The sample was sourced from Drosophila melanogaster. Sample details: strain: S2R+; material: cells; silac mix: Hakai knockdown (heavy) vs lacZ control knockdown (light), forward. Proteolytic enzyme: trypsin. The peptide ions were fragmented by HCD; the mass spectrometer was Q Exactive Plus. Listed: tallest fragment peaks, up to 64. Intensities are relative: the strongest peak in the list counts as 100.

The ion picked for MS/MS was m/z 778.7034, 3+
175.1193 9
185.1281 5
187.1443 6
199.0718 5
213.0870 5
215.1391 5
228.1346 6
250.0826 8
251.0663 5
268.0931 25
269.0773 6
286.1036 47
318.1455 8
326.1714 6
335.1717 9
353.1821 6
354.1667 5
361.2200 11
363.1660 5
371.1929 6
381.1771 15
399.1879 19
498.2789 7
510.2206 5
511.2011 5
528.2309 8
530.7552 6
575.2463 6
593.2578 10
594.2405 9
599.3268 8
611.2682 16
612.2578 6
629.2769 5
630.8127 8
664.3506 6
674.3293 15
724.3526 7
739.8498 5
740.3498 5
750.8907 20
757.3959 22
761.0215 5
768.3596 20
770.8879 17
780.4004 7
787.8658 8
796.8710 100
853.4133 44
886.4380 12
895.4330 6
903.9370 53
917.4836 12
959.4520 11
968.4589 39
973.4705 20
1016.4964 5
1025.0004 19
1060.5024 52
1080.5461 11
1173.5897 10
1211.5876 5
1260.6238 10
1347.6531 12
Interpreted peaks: 175.1193 y1 +R | 361.2200 y3 +SV | 498.2789 y4 +H | 599.3268 y5 +T | 757.3959 y7 +GT | 886.4380 y8 +E | 973.4705 y9 +S | 1060.5024 y10 +S | 530.7552 y10²⁺ | 1173.5897 y11 +I | 1260.6238 y12 +S | 630.8127 y12²⁺ | 1347.6531 y13 +S | 674.3293 y13²⁺ | 739.8498 y14²⁺ +M | 768.3596 y15²⁺ +G | 796.8710 y16²⁺ +G | 853.4133 y17²⁺ +L | 903.9370 y18²⁺ +T | 968.4589 y19²⁺ +E | 1025.0004 y20²⁺ +L | 286.1036 b2 +[+42.0106]-EN | 399.1879 b3 +L | 528.2309 b4 +E | 629.2769 b5 +T | 787.8658 y16-H2O²⁺ | 959.4520 y19-H2O²⁺ | 1016.4964 y20-NH3²⁺ | 268.0931 b2-H2O | 269.0773 b2-NH3 | 381.1771 b3-H2O | 510.2206 b4-H2O | 511.2011 b4-NH3 | 611.2682 b5-H2O | 612.2578 b5-NH3 | 724.3526 b6-H2O | 371.1929 a3 | 187.1443 TL-CO internal | 215.1391 TL internal | 228.1346 NL internal | 740.3498 y14²⁺ 13C
Proposed peptide: [+42.0106]-ENLETLGGMSSISSEGTTHSVR
Conf.: 55%
Other candidates: something unlisted (45%)
Precursor neutral mass: 2333.088 Da